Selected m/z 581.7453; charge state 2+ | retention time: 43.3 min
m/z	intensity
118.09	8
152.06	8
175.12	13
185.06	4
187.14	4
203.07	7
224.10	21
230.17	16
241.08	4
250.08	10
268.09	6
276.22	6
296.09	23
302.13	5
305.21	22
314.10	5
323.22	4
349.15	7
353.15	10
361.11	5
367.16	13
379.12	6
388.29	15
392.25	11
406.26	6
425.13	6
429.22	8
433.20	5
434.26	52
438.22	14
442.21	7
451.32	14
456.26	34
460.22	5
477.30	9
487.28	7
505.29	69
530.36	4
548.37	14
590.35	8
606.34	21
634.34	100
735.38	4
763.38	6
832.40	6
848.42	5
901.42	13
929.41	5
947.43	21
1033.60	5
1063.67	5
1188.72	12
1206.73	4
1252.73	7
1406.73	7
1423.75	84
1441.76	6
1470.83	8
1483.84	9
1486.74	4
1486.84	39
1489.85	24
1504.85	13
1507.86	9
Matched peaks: b3 at 634.34, b2 at 505.29, b1 at 434.26, whole tag at 305.21, a3 at 606.34, b6-98 at 947.43, a2 at 477.30, y1 at 118.09, b2-18 at 487.28, b4 at 763.38, b5-98 at 832.40, a1 at 406.26, y3-98 at 302.13, a4 at 735.38
Candidate: [+304.2071]-EAEES[+79.9663]DV (99%)
Modified residues: a TMTpro tag on the N-terminus and phosphorylation on S5
Formula: C38[13C]7H73N8[15N]2O23P
Theoretical neutral mass: 1161.4763 Da
Precursor error: -0.2 ppm
Share of listed intensity explained: 37%
Bonds covered: 5 of 6
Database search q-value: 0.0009
Measured neutral mass: 1161.476 Da
Order not shown by the fragments: S5-D6

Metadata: Sampled organism(s): Mus musculus. Conditions of this sample: material: chondrocytes; extract: phosphopeptide enriched (Fe-NTA); fraction: 08. The peptides result from digestion with trypsin. The peptides were measured on Orbitrap Fusion Lumos.